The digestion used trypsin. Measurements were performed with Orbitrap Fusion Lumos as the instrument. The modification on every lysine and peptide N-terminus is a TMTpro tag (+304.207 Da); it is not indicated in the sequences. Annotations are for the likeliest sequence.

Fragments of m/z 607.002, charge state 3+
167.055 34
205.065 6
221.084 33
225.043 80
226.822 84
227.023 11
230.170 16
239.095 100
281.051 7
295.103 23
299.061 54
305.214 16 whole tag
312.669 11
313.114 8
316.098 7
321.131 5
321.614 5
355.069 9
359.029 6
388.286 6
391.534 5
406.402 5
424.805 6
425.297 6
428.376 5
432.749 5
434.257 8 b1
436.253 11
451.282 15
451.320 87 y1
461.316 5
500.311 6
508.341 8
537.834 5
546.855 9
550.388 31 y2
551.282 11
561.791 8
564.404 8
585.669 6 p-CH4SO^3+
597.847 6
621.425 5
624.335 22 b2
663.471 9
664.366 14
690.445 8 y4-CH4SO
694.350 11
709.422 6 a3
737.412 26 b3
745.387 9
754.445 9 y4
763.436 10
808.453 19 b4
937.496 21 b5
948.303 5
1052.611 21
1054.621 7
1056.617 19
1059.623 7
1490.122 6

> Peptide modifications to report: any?
Yes, this peptide carries oxidation to kynurenine on W2 and oxidation on M8.

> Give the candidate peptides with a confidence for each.
EW(kyn)LAEQGM(ox)VK 0.90

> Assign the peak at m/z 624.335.
The ion at m/z 624.335 is b2, corresponding to the first 2 residues (EW), charge 1+.

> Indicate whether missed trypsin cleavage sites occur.
No site was missed.

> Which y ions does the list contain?
y1, y2 and y4.

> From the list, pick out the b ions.
b1, b2, b3, b4 and b5.